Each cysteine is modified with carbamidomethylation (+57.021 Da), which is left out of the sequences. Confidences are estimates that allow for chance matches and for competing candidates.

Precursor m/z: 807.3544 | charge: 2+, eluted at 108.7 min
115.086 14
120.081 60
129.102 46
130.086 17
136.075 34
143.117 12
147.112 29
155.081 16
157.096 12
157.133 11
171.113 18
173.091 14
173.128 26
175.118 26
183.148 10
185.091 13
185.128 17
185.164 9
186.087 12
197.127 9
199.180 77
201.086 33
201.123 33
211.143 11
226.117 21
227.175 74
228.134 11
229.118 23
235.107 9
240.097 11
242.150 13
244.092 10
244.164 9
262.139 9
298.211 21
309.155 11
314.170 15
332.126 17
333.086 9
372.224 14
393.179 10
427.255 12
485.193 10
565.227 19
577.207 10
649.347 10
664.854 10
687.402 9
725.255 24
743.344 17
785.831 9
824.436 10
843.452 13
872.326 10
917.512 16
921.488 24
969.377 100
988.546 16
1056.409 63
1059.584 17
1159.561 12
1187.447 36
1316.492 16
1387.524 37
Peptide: LLAEMSPFCGDMDK
ID confidence: 99%
Could also be: none found
Mods: only the fixed ones | Formula: C68H108N16O23S3 | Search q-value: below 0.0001 | Protein match: Apoptosis inhibitor 5 (API5, A0A671XXL9) | Protein's organism: Sparus aurata | Measured neutral mass: 1612.694 Da | Residues whose order the peaks leave open: G10-D11
Peaks accounted for:
  147.112 y1
  262.139 y2
  393.179 y3
  565.227 y5
  725.255 y6
  872.326 y7
  969.377 y8
  485.193 y8²⁺
  1056.409 y9
  1187.447 y10
  1316.492 y11
  1387.524 y12
  227.175 b2
  298.211 b3
  427.255 b4
  129.102 y1-H2O
  130.086 y1-NH3
  199.180 a2
  157.096 internal SP-CO
  157.133 internal LA-CO
  173.091 internal AE-CO
  185.091 internal SP
  185.128 internal LA
  201.086 internal AE
  314.170 internal LAE
  332.126 internal AEM
  333.086 internal CGD
  577.207 internal PFCGD
  120.081 imm F

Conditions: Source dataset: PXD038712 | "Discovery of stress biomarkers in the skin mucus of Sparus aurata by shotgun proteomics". Taxonomy: Sparus aurata. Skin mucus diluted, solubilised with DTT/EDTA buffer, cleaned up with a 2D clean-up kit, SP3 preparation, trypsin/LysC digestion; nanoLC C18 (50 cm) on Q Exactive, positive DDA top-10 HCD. Sample conditions: material: skin mucus; treatment: hypoxia. Protein digestion was performed with trypsin. These spectra were measured on Q Exactive.